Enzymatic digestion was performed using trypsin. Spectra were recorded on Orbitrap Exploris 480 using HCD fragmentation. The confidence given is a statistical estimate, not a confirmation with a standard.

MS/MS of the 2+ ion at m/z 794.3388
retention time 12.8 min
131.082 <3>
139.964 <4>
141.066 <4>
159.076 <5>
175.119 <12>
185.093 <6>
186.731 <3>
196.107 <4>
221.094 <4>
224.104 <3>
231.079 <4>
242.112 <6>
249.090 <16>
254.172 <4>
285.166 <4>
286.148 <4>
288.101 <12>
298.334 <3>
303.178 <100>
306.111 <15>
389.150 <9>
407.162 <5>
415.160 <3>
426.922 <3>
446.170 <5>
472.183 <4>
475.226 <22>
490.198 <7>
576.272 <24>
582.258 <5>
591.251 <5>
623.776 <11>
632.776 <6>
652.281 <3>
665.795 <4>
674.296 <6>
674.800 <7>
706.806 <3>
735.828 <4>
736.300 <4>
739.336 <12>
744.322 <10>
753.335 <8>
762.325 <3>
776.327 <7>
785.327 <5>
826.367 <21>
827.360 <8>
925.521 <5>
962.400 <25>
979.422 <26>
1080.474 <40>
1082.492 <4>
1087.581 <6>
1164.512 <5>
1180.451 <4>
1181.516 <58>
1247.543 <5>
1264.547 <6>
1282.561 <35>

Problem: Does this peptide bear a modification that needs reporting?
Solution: Yep: oxidation on M3 and oxidation on H7.

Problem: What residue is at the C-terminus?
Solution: Arginine, written R.

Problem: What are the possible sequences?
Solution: GTM(ox)TTTH(ox)SYTGDQR - fairly confident

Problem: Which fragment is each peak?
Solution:
a2+: 131.082
b2-H2O+: 141.066
b2+: 159.076
y1+: 175.119
TM(ox)-CO internal: 221.094
TM(ox)-H2O internal: 231.079
b3-CH4SO+: 242.112
TM(ox) internal: 249.090
y2-H2O+: 285.166
y2-NH3+: 286.148
b3-H2O+: 288.101
y2+: 303.178
b3+: 306.111
b4-H2O+: 389.150
b4+: 407.162
y4+: 475.226
b5-H2O+: 490.198
y5+: 576.272
y10-H2O++: 582.258
y11-H2O++: 632.776
y6+: 739.336
prec-H2O++: 785.327
y7+: 826.367
y8-NH3+: 962.400
y8+: 979.422
y9+: 1080.474
y10+: 1181.516
y11-H2O+: 1264.547
y11+: 1282.561

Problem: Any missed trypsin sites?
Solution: No site was missed.

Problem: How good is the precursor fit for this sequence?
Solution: Calc. m/z 794.3388, error 0.0 ppm.